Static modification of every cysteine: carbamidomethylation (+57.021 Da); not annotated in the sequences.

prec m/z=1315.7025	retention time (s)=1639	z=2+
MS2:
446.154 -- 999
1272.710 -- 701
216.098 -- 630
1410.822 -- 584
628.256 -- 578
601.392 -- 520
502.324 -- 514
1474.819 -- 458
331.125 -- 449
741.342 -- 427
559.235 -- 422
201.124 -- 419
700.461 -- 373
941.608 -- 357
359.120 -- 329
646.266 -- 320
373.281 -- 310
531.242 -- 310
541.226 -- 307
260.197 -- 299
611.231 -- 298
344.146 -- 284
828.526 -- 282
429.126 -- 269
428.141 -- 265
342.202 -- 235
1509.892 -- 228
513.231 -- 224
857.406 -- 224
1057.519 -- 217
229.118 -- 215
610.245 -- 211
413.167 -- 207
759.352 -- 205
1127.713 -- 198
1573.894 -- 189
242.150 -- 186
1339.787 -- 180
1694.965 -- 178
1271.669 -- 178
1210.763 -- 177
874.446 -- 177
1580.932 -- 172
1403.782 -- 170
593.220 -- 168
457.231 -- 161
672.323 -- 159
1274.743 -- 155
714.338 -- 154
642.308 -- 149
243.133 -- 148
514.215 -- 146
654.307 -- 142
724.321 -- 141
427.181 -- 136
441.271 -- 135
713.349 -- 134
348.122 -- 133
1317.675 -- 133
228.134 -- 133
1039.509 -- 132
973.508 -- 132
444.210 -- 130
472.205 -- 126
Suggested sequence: SISQDDILNAVAEM[Oxidation]SVLQVVELIK
ID confidence: 0.99
Mods: oxidation on M14
Theoretical neutral mass: 2629.3884 Da
Error: +0.8 ppm
Matched intensity: 65%
Bond coverage: 16 of 23
Order taken from the database: S1-I2, S3-D5, L8-A10, S15-V16, I23-K24
Ions assigned:
b2: 201.124
int(AVA): 242.150
y2: 260.197
int(SQD): 331.125
int(DIL): 342.202
int(DDI): 344.146
int(AEM[Oxidation]): 348.122
int(QDD): 359.120
y3: 373.281
int(VVEL): 441.271
int(ISQD): 444.210
int(SQDD): 446.154
int(DDIL): 457.231
int(QDDI): 472.205
y4: 502.324
b5-H2O: 513.231
b5-NH3: 514.215
b5: 531.242
y5: 601.392
b6-H2O: 628.256
b6: 646.266
y6: 700.461
b7-H2O: 741.342
b7: 759.352
y7: 828.526
y8: 941.608
b10-H2O: 1039.509
b10: 1057.519
y10: 1127.713
y11: 1274.743
y12-CH4SO: 1339.787
y12: 1403.782
y13-CH4SO: 1410.822
y13: 1474.819
y14-CH4SO: 1509.892
y14: 1573.894
y15-CH4SO: 1580.932
y16-CH4SO: 1694.965

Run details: Enzymatic digestion was performed using trypsin. Note that the data were acquired on Q Exactive with HCD fragmentation.